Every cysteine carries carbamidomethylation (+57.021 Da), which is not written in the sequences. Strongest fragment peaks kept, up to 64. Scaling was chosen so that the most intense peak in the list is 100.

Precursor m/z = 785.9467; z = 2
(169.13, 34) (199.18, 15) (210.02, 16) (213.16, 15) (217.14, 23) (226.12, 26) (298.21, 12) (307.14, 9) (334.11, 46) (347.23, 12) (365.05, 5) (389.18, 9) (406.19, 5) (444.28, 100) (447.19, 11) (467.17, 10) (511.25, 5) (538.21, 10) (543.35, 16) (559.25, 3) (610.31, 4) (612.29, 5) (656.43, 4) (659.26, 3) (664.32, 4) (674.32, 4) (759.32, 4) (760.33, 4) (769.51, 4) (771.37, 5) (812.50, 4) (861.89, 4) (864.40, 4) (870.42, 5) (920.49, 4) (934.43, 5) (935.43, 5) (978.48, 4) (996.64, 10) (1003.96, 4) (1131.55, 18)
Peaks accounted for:
347.23	y3
444.28	y4
543.35	y5
656.43	y6
769.51	y7
996.64	y9
334.11	b3
447.19	b4
674.32	b6
511.25	b5-CH4SO
213.16	internal-LV
389.18	internal-M[Oxidation]LQ
Peptide candidates:
1. DAM[Oxidation]LQVQLLVPSIK | 0.99
Monoisotopic mass: 1569.8800 Da
Intensity explained: 48%
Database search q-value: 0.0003
Precursor neutral mass: 1569.879 Da
Order not fixed by the main ion series: D1-M3, S12-K14

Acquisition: Taxonomy: Salmo salar. Plasma diluted to 40 µg protein, in-solution trypsin digestion, ZipTip C18 cleanup; nanoLC on 50 cm Acclaim PepMap C18 coupled to Q Exactive, DDA top-10 HCD, label-free MS1 quantification with MaxQuant. The peptides come from proteins digested with trypsin. Note that the instrument was Q Exactive.